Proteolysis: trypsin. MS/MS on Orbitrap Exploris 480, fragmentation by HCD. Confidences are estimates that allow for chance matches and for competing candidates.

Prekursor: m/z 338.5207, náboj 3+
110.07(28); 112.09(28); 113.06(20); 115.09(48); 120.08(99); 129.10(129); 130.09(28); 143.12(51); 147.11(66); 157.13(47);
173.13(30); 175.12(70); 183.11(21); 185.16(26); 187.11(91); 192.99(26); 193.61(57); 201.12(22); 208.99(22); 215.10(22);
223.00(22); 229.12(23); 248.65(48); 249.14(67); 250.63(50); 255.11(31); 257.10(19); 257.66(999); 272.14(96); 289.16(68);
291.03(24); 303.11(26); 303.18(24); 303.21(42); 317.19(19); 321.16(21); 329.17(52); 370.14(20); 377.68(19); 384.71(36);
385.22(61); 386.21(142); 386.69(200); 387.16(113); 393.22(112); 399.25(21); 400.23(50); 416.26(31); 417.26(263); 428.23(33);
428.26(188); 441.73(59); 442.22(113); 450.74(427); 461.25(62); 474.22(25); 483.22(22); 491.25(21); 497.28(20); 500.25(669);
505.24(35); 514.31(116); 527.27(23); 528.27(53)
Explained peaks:
147.11,y1
303.21,y2
417.26,y3
514.31,y4
257.66,y4++
393.22,y6++
450.74,y7++
229.12,b2
385.22,b3
500.25,b4
250.63,b4++
129.10,y1-H2O
130.09,y1-NH3
399.25,y3-H2O
400.23,y3-NH3
497.28,y4-NH3
249.14,y4-NH3++
384.71,y6-NH3++
441.73,y7-H2O++
442.22,y7-NH3++
483.22,b4-NH3
201.12,a2
272.14,internal DR
387.16,internal DRD
112.09,imm. R-NH3
Peptide call: LDRDPNRK
Posterior probability: 0.99
PTMs: none | Molecular formula: C41H72N16O14 | Share of listed intensity explained: 66% | Bonds covered: 7 of 7 | Order taken from the database: none